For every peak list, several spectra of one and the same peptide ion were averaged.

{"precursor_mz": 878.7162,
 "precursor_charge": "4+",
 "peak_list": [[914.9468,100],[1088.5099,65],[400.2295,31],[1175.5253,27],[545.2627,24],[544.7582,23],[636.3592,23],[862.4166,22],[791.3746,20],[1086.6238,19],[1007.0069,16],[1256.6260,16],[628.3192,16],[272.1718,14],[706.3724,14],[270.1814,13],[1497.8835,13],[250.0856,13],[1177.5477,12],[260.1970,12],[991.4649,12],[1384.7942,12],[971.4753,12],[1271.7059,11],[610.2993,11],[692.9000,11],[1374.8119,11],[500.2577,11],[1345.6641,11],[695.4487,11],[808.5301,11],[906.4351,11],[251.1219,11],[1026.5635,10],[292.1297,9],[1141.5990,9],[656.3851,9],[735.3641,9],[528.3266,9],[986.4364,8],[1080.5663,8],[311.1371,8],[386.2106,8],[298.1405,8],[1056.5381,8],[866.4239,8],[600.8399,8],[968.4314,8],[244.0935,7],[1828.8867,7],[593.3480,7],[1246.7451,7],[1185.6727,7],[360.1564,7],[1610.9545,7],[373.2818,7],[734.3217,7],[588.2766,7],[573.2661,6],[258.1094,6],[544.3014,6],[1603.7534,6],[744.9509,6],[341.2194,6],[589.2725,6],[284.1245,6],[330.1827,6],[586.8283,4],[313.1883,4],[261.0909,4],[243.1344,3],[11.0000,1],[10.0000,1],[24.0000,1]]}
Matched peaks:
400.2295	y3
528.3266	y4
656.3851	y5
1026.5635	y8
1141.5990	y9
1256.6260	y10
735.3641	y12 2+
866.4239	y14 2+
1828.8867	y15
914.9468	y15 2+
610.2993	y15 3+
1007.0069	y17 2+
1056.5381	y18 2+
695.4487	b6
808.5301	b7
1086.6238	b9
906.4351	y15-NH3 2+
341.2194	internal NLL
360.1564	internal PFD
386.2106	internal SQVA
573.2661	internal PFDNV
Best match: LLIQNLLYDVSQVAIPFDNVDDEQIQKPQR
Posterior probability: 0.99
Other contenders: none found
Elemental formula: C157H251N41O50
Calculated monoisotopic mass: 3510.8358 Da
Cleavages seen: 14 of 29
Protein match: Magnesium-transporting ATPase, P-type 1 (mgtA, P0ABB8)
Order taken from the database: L1-L6, Y8-D9, V10-Q12, A14-I15, F17-D18, N19-V20, E23-I25, P28-R30

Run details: Origin (species): Escherichia coli. The fragmentation method was HCD.